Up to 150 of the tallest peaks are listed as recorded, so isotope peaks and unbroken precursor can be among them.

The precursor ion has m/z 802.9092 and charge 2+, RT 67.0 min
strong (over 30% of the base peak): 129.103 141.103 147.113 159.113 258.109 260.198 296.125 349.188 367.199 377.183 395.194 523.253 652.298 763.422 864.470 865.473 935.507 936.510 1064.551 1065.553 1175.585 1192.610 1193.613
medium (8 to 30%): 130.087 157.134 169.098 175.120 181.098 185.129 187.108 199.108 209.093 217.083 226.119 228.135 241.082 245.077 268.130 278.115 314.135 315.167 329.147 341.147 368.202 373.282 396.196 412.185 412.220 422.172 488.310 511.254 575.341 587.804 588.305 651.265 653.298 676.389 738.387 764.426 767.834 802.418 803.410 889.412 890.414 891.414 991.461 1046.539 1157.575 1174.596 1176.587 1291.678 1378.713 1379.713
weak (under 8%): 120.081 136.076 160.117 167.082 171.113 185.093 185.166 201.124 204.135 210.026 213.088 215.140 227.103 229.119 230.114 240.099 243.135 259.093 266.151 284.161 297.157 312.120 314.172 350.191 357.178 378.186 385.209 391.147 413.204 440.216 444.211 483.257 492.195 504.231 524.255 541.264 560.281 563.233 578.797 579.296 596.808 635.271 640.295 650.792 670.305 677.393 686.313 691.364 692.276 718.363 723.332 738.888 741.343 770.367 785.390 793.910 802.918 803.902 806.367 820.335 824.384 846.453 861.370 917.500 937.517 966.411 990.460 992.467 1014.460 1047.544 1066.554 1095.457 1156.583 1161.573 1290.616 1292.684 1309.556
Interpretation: EPSVQEATSTSDILK (99%)
Calculated monoisotopic mass: 1603.7941 Da | Mass error: +6.1 ppm | Share of listed intensity explained: 67% | Bond coverage: 14 of 14 | Precursor neutral mass: 1603.804 Da | Residues whose order the peaks leave open: none
Assigned peaks: 129.103 -> y1-H2O, 130.087 -> y1-NH3, 147.113 -> y1, 159.113 -> internal-SV-CO, 160.117 -> internal-SV-CO iso1, 167.082 -> internal-PS-H2O, 169.098 -> internal-SV-H2O, 185.093 -> internal-PS, 187.108 -> internal-SV, 199.108 -> a2, 201.124 -> internal-DI-CO, 209.093 -> b2-H2O, 227.103 -> b2, 228.135 -> internal-VQ, 229.119 -> internal-DI, 230.114 -> internal-QE-CO, 240.099 -> internal-QE-H2O, 258.109 -> internal-QE, 260.198 -> y2, 266.151 -> internal-PSV-H2O, 284.161 -> internal-PSV, 296.125 -> b3-H2O, 297.157 -> internal-SVQ-H2O, 314.135 -> b3, 315.167 -> internal-SVQ, 329.147 -> internal-QEA, 357.178 -> internal-VQE, 373.282 -> y3, 385.209 -> a4, 391.147 -> internal-STSD, 395.194 -> b4-H2O, 396.196 -> b4-H2O iso1, 412.220 -> internal-PSVQ, 413.204 -> b4, 444.211 -> internal-SVQE, 488.310 -> y4, 523.253 -> b5-H2O, 524.255 -> b5-H2O iso1, 541.264 -> b5, 575.341 -> y5, 587.804 -> y11-H2O++, 588.305 -> y11-H2O++ iso1, 596.808 -> y11++, 652.298 -> b6-H2O, 653.298 -> b6-H2O iso1, 670.305 -> b6, 676.389 -> y6, 677.393 -> y6 iso1, 723.332 -> b7-H2O, 738.387 -> y14++, 738.888 -> y14++ iso1, 741.343 -> b7, 763.422 -> y7, 764.426 -> y7 iso1, 824.384 -> b8-H2O, 846.453 -> y8-H2O, 864.470 -> y8, 865.473 -> y8 iso1, 917.500 -> y9-H2O, 935.507 -> y9, 936.510 -> y9 iso1, 937.517 -> y9 iso2, 1046.539 -> y10-H2O, 1047.544 -> y10-H2O iso1, 1064.551 -> y10, 1065.553 -> y10 iso1, 1066.554 -> y10 iso2, 1174.596 -> y11-H2O, 1175.585 -> y11-NH3, 1176.587 -> y11-NH3 iso1, 1192.610 -> y11, 1193.613 -> y11 iso1, 1291.678 -> y12, 1292.684 -> y12 iso1, 1378.713 -> y13, 1379.713 -> y13 iso1

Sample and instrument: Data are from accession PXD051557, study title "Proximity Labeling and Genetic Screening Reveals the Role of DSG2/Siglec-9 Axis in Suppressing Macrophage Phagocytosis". Derived from Homo sapiens. Recorded for this sample: strain: A375 melanoma cell line; material: cells; extract: streptavidin enrichment of biotinylated proteins. Digested with trypsin. The measurements used Q Exactive as the mass spectrometer and HCD for fragmentation.